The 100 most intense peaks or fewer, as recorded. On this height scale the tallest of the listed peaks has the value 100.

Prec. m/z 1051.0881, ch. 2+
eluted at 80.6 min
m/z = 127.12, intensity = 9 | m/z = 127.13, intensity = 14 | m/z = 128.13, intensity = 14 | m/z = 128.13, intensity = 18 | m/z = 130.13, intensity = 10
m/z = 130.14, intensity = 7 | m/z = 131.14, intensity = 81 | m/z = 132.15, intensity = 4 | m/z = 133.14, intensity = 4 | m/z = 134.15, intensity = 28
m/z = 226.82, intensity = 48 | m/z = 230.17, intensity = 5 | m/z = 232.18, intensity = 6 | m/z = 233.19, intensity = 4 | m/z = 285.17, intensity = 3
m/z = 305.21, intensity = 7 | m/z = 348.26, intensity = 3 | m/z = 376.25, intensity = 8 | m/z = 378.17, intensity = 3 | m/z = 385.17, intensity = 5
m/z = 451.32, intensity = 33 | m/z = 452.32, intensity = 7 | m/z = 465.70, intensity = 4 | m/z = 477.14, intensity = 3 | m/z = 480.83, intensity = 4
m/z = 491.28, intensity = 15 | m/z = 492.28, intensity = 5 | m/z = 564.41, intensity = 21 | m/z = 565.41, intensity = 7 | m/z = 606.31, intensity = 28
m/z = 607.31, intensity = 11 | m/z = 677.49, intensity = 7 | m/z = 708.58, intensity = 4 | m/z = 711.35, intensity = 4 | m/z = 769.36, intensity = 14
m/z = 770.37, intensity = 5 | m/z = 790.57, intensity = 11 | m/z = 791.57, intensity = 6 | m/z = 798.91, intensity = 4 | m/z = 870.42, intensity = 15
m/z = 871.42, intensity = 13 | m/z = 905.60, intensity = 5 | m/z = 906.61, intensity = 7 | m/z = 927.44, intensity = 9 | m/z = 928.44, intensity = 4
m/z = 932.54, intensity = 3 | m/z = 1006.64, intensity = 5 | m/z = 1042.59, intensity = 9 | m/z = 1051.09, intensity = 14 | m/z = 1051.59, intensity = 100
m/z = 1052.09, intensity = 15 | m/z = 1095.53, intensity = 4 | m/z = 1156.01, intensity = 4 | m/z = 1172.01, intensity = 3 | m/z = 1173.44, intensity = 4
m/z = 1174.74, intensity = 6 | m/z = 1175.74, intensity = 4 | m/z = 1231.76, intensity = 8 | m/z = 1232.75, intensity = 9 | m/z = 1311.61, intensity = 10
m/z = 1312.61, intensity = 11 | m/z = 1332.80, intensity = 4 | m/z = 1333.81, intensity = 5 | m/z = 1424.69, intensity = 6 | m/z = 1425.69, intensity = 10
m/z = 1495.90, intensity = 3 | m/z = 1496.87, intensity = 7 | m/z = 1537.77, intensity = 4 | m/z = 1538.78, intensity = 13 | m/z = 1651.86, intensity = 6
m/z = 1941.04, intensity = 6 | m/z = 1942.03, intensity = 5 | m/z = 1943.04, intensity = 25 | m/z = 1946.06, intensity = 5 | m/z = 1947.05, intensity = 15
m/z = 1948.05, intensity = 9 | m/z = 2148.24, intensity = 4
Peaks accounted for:
ion	m/z
reporter ion	131.14
y1	451.32
reporter ion	134.15
b3	606.31
y2	564.41
reporter ion	128.13
b2	491.28
b5	870.42
reporter ion	128.13
b4	769.36
reporter ion	127.13
p^2+	1051.09
b5 isotope	871.42
y4	790.57
b10 isotope	1312.61
b3 isotope	607.31
reporter ion	130.13
b10	1311.61
b11 isotope	1425.69
p-17^2+	1042.59
y9 isotope	1232.75
reporter ion	127.12
b6	927.44
y9	1231.76
b1	376.25
y2 isotope	565.41
y1 isotope	452.32
cleaved tag	305.21
y3	677.49
reporter ion	130.14
b11	1424.69
y8	1174.74
y4 isotope	791.57
y6	1006.64
b4 isotope	770.37
int PATD	385.17
y5	905.60
b2 isotope	492.28
y10 isotope	1333.81
reporter ion	133.14
reporter ion	132.15
b6 isotope	928.44
b12	1537.77
y10	1332.80
b8	1095.53
y8 isotope	1175.74
a1	348.26
Best match: [TMTpro]-ADDYTGPATDLLLK[TMTpro]
How sure: very high
Precursor mass error: +0.8 ppm | Intensity explained: 62% | Bonds covered: 12 of 13 | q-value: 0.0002 | Residues whose order the peaks leave open: P7-A8

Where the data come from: Enzyme used for proteolysis: trypsin. MS/MS acquired on Orbitrap Fusion Lumos.